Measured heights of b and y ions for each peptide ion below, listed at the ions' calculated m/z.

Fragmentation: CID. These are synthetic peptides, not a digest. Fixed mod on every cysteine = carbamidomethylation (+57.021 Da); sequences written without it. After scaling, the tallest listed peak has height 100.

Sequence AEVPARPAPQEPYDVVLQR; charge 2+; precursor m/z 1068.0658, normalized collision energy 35
968.026=100 [y17++]
614.398=45 [y5]
1521.733=42 [b14]
989.541=26 [y8]
1146.590=19 [b11]
1511.785=17 [y13]
1343.695=9 [y11]
918.492=7 [y16++]
1118.584=6 [y9]
624.346=4 [b6]
1620.802=4 [b15]
1719.870=4 [b16]
1961.013=4 [b18]
792.436=3 [b8]
834.447=3 [y14++]
515.330=2 [y4]
672.351=2 [y11++]
729.425=2 [y6]
810.904=2 [b15++]
1017.548=2 [b10]
1406.706=2 [b13]
1832.954=2 [b17]
416.262=1 [y3]
761.370=1 [b14++]
892.489=1 [y7]
1032.547=1 [y18++]

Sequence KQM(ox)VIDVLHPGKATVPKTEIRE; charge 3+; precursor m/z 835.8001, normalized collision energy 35
713.407=100 [y13++]
872.484=79 [y7]
817.458=70 [b15++]
888.012=51 [y16++]
1080.587=41 [b9]
1125.120=35 [y20++]
1002.068=30 [y18++]
781.936=28 [y14++]
1051.602=28 [y19++]
945.526=26 [y17++]
1045.077=26 [b19++]
1189.149=26 [y21++]
1425.806=24 [y13]
1143.637=23 [y10]
417.246=22 [y3]
1072.600=20 [y9]
731.376=16 [b6]
943.528=14 [b8]
681.882=13 [b12++]
1101.619=13 [b20++]
767.924=12 [b14++]
775.431=10 [y6]
971.552=9 [y8]
1179.670=9 [b21++]
647.336=7 [y5]
536.803=6 [y9++]
540.797=6 [b9++]
616.349=6 [b5]
717.400=6 [b13++]
930.032=6 [b17++]
503.265=5 [b4]
617.834=5 [b11++]
664.880=5 [y12++]
1271.732=5 [y11]
1328.753=5 [y12]
486.280=3 [y8++]
546.288=3 [y4]
838.478=3 [y15++]
980.556=3 [b18++]
257.161=2 [b2]
324.172=2 [y5++]
388.219=2 [y6++]
404.196=2 [b3]
436.745=2 [y7++]
636.370=2 [y11++]
1234.661=2 [b11]
304.162=1 [y2]
472.268=1 [b8++]
589.324=1 [b10++]
1177.640=1 [b10]

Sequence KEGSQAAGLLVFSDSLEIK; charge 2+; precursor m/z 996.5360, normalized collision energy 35
938.483=100 [y8]
955.521=72 [b10]
1320.741=66 [y12]
1150.635=62 [y10]
1054.589=60 [b11]
1037.551=57 [y9]
932.489=49 [y18++]
1403.717=45 [b14]
842.437=43 [b9]
791.415=38 [y7]
1391.778=36 [y13]
1201.658=34 [b12]
1732.875=34 [b17]
923.483=32 [b18++]
589.356=30 [y5]
866.941=26 [b17++]
1263.719=26 [y11]
1462.815=26 [y14]
672.331=21 [b7]
867.967=17 [y17++]
1734.927=17 [y17]
729.353=15 [b8]
1288.690=15 [b13]
1603.833=15 [b16]
704.383=13 [y6]
601.294=11 [b6]
745.878=11 [b15++]
1845.959=11 [b18]
519.279=9 [y9++]
530.257=9 [b5]
702.362=9 [b14++]
839.457=9 [y16++]
1590.874=9 [y15]
1863.970=9 [y18]
502.324=6 [y4]
660.874=6 [y12++]
696.393=6 [y13++]
731.911=6 [y14++]
795.940=6 [y15++]
802.420=6 [b16++]
1490.749=6 [b15]
389.239=4 [y3]
402.198=4 [b4]
421.722=4 [b9++]
632.363=4 [y11++]
644.848=4 [b13++]
1677.906=4 [y16]
478.264=2 [b10++]